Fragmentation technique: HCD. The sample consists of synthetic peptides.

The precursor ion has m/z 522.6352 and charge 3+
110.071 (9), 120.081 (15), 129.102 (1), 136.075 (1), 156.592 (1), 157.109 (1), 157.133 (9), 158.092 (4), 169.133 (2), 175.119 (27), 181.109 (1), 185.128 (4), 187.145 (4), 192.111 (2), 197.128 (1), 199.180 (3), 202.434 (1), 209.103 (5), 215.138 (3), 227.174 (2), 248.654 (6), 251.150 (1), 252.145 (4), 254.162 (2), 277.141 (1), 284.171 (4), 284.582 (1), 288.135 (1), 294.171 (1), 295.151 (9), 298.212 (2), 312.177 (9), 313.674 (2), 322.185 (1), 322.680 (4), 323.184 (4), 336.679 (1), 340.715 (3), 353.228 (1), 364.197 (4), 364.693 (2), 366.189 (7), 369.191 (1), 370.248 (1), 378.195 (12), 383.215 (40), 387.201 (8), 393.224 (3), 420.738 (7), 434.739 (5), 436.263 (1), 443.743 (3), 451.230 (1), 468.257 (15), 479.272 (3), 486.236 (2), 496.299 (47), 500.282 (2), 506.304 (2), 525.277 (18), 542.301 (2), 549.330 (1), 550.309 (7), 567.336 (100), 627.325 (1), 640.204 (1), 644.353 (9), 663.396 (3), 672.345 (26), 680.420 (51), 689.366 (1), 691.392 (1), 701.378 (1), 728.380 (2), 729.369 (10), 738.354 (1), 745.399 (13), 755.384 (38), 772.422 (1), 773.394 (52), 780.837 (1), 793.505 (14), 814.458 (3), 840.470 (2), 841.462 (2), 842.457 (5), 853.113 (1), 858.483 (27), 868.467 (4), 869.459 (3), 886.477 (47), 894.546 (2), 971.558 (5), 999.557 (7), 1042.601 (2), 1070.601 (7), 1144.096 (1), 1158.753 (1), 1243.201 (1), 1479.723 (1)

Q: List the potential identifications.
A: RPVDGFTLLAIAHR (99%)

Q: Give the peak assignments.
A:
- 567.336: y5
- 773.394: b7
- 680.420: y6
- 496.299: y4
- 886.477: b8
- 383.215: y3
- 755.384: b7-H2O
- 858.483: a8
- 175.119: y1
- 672.345: b6
- 525.277: b5
- 468.257: b4
- 120.081: Imm-F
- 793.505: y7
- 745.399: a7
- 378.195: b7-H2O^2+
- 157.133: int. LA-CO
- 110.071: Imm-H
- 312.177: y2
- 644.353: a6
- 295.151: y2-NH3
- 387.201: b7^2+
- 1070.601: b10
- 366.189: y3-NH3
- 999.557: b9
- 550.309: y5-NH3
- 248.654: y4^2+
- 434.739: b8-H2O^2+
- 209.103: int. AH
- 187.145: int. TL-CO
- 185.128: int. LA
- 284.171: y5^2+
- 868.467: b8-H2O
- 158.092: y1-NH3
- 199.180: int. LL-CO
- 479.272: y4-NH3
- 443.743: b8^2+
- 869.459: b8-NH3
- 340.715: y6^2+
- 663.396: y6-NH3
- 215.138: int. TL
- 393.224: int. AIAH
- 894.546: y8
- 192.111: y3^2+
- 227.174: int. LL
- 1042.601: a10
- 298.212: int. LLA
- 169.133: int. PV-CO
- 500.282: b9^2+
- 254.162: b2
- 353.228: b3
- 197.128: int. PV
- 451.230: b4-NH3
- 156.592: y2^2+
- 157.109: y1-H2O
- 336.679: b6^2+
- 181.109: int. AH-CO
- 322.185: int. IAH

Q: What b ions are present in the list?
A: b2, b3, b4, b5, b6, b7, b8, b9 and b10.

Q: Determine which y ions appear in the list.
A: y1, y2, y3, y4, y5, y6, y7 and y8.

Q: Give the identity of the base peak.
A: m/z 567.336 represents y5, namely the last 5 residues (AIAHR), charge 1+.